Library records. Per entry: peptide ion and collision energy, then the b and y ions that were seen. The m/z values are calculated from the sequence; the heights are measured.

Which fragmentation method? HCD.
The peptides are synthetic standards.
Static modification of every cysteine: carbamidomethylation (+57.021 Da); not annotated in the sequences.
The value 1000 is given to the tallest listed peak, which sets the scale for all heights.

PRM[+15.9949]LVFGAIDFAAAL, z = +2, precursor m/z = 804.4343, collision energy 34
132.102 / 85 = y1
203.139 / 135 = y2
254.161 / 21 = b2
274.176 / 21 = y3
345.213 / 11 = y4
401.197 / 13 = b3
409.223 / 64 = b7²⁺
444.742 / 209 = b8²⁺
492.282 / 6 = y5
501.284 / 66 = b9²⁺
514.281 / 51 = b4
558.797 / 1000 = b10²⁺
613.349 / 196 = b5
632.331 / 129 = b11²⁺
667.850 / 63 = b12²⁺
703.368 / 12 = b13²⁺
760.417 / 97 = b6
817.439 / 57 = b7
888.476 / 247 = b8
1001.560 / 75 = b9
1116.587 / 318 = b10
1263.655 / 32 = b11
1334.693 / 32 = b12
1405.730 / 17 = b13

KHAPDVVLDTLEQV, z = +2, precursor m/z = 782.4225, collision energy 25
118.086 / 29 = y1
246.145 / 446 = y2
266.161 / 75 = b2
337.198 / 205 = b3
375.187 / 152 = y3
488.267 / 66 = b9²⁺
488.271 / 66 = y4
538.790 / 148 = b10²⁺
549.278 / 37 = b5
589.319 / 70 = y5
595.332 / 220 = b11²⁺
648.346 / 131 = b6
659.854 / 597 = b12²⁺
704.346 / 48 = y6
723.883 / 1000 = b13²⁺
747.415 / 181 = b7
817.430 / 75 = y7
860.499 / 169 = b8
916.499 / 32 = y8
975.526 / 156 = b9
1076.573 / 102 = b10
1189.658 / 248 = b11
1227.647 / 50 = y11
1318.700 / 307 = b12

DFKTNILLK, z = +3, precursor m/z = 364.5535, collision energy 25
147.113 / 1000 = y1
187.144 / 170 = y3²⁺
243.686 / 76 = y4²⁺
260.197 / 774 = y2
263.103 / 50 = b2
373.281 / 853 = y3
391.198 / 52 = b3
415.279 / 295 = y7²⁺
486.365 / 165 = y4
488.813 / 453 = y8²⁺
492.245 / 128 = b4
606.288 / 545 = b5
701.456 / 312 = y6
719.372 / 209 = b6

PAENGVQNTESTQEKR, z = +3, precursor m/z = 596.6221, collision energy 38
169.097 / 430 = b2
175.119 / 369 = y1
298.140 / 326 = b3
303.214 / 405 = y2
331.185 / 49 = y5²⁺
374.701 / 80 = y6²⁺
412.183 / 131 = b4
432.257 / 151 = y3
439.222 / 33 = y7²⁺
469.204 / 348 = b5
489.746 / 50 = y8²⁺
546.768 / 33 = y9²⁺
560.315 / 228 = y4
568.273 / 300 = b6
610.797 / 41 = y10²⁺
660.331 / 21 = y11²⁺
661.363 / 318 = y5
688.842 / 40 = y12²⁺
696.331 / 181 = b7
745.863 / 40 = y13²⁺
748.395 / 1000 = y6
810.374 / 92 = b8
810.385 / 92 = y14²⁺
845.903 / 37 = y15²⁺
877.437 / 551 = y7
911.422 / 24 = b9
978.485 / 289 = y8
1092.528 / 322 = y9
1220.587 / 158 = y10
1376.676 / 19 = y12

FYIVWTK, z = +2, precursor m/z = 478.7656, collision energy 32
147.113 / 118 = y1
248.160 / 453 = y2
267.158 / 2 = y4²⁺
311.139 / 435 = b2
323.700 / 9 = y5²⁺
405.231 / 11 = y6²⁺
424.223 / 43 = b3
434.240 / 724 = y3
523.292 / 5 = b4
533.308 / 483 = y4
646.392 / 1000 = y5
709.371 / 2 = b5
809.456 / 287 = y6

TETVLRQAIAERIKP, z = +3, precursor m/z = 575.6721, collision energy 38
116.071 / 212 = y1
231.098 / 263 = b2
244.166 / 25 = y2
257.179 / 4 = y4²⁺
332.145 / 45 = b3
413.761 / 5 = y7²⁺
414.732 / 11 = b7²⁺
431.214 / 5 = b4
513.351 / 24 = y4
591.359 / 53 = y10²⁺
642.393 / 38 = y5
647.901 / 164 = y11²⁺
684.883 / 38 = b12²⁺
697.436 / 181 = y12²⁺
713.430 / 176 = y6
741.425 / 6 = b13²⁺
747.959 / 1000 = y13²⁺
805.473 / 187 = b14²⁺
812.481 / 167 = y14²⁺
826.515 / 55 = y7
828.457 / 14 = b7
897.552 / 27 = y8
899.495 / 44 = b8
1012.579 / 8 = b9
1025.610 / 24 = y9

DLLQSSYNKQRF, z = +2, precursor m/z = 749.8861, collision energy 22
229.118 / 444 = b2
322.187 / 137 = y2
342.202 / 372 = b3
450.246 / 237 = y3
470.261 / 118 = b4
515.259 / 88 = y8²⁺
557.293 / 137 = b5
578.341 / 106 = y4
579.289 / 695 = y9²⁺
635.831 / 1000 = y10²⁺
667.347 / 625 = b11²⁺
692.373 / 989 = y11²⁺
692.384 / 989 = y5
855.447 / 145 = y6
942.479 / 280 = y7
1029.511 / 698 = y8
1157.570 / 326 = y9
1177.585 / 69 = b10

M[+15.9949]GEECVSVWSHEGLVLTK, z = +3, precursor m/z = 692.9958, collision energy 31
147.113 / 699 = y1
205.064 / 778 = b2
248.160 / 654 = y2
334.107 / 647 = b3
361.245 / 407 = y3
448.764 / 308 = y8²⁺
460.313 / 129 = y4
463.149 / 190 = b4
492.280 / 282 = y9²⁺
585.319 / 619 = y10²⁺
623.180 / 80 = b5
630.419 / 405 = y6
634.854 / 165 = y11²⁺
678.370 / 1000 = y12²⁺
722.248 / 86 = b6
727.904 / 475 = y13²⁺
759.461 / 375 = y7
807.919 / 525 = y14²⁺
872.440 / 500 = y15²⁺
936.962 / 130 = y16²⁺
965.472 / 246 = y17²⁺
983.552 / 625 = y9
1169.631 / 626 = y10
1268.700 / 124 = y11
1355.732 / 275 = y12

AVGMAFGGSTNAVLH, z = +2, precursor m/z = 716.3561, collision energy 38
156.077 / 1000 = y1
171.113 / 233 = b2
228.134 / 686 = b3
269.161 / 340 = y2
359.175 / 63 = b4
368.229 / 111 = y3
430.212 / 35 = b5
439.266 / 68 = y4
553.309 / 48 = y5
654.357 / 34 = y6
798.410 / 77 = y8
855.432 / 183 = y9
1002.500 / 66 = y10
1073.537 / 53 = y11

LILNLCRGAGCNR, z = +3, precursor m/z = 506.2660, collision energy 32
175.119 / 24 = y1
227.175 / 81 = b2
395.690 / 12 = y7²⁺
454.302 / 4 = b4
475.706 / 39 = y8²⁺
506.292 / 155 = b9²⁺
532.248 / 60 = y9²⁺
589.269 / 220 = y10²⁺
634.273 / 22 = y6
645.811 / 1000 = y11²⁺
702.353 / 152 = y12²⁺